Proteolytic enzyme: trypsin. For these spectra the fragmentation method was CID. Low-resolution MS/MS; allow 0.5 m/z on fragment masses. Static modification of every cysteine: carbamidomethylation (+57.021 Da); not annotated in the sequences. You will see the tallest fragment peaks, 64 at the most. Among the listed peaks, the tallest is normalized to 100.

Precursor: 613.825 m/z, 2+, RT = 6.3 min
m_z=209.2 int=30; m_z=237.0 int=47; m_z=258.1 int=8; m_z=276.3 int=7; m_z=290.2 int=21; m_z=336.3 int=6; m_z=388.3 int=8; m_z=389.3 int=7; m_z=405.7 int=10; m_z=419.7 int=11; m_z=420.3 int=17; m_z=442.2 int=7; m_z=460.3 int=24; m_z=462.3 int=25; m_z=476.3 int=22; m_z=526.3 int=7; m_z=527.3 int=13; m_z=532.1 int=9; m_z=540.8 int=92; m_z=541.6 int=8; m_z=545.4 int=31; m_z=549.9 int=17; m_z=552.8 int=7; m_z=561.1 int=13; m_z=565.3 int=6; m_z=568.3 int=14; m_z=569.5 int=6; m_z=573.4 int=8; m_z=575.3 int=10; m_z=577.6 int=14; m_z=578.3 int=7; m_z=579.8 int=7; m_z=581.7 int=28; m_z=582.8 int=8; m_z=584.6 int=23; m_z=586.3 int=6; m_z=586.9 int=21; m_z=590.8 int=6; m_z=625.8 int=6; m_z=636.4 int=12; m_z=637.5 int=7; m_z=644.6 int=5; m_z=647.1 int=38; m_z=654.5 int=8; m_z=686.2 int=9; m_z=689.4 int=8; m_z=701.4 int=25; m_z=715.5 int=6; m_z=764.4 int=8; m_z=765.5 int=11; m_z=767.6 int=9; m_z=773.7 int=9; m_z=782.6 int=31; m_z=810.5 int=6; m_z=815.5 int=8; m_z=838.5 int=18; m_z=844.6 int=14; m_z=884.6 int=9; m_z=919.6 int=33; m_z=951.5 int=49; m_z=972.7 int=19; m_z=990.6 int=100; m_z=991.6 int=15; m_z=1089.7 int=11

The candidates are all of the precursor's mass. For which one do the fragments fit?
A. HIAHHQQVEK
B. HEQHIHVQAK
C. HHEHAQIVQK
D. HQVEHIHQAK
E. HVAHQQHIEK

E, that is, HVAHQQHIEK.

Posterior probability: 99%
Peak labels:
209.2  a2
237.0  b2
276.3  y2
290.2  b3-18
389.3  y3
419.7  b7^2+
460.3  y7^2+
476.3  b8^2+
526.3  y4
540.8  b9^2+
545.4  y9^2+
573.4  b5
636.4  y5-18
637.5  y5-18 13C
654.5  y5
701.4  b6
764.4  y6-18
765.5  y6-17
782.6  y6
810.5  a7
838.5  b7
919.6  y7
951.5  b8
990.6  y8
991.6  y8 13C
1089.7  y9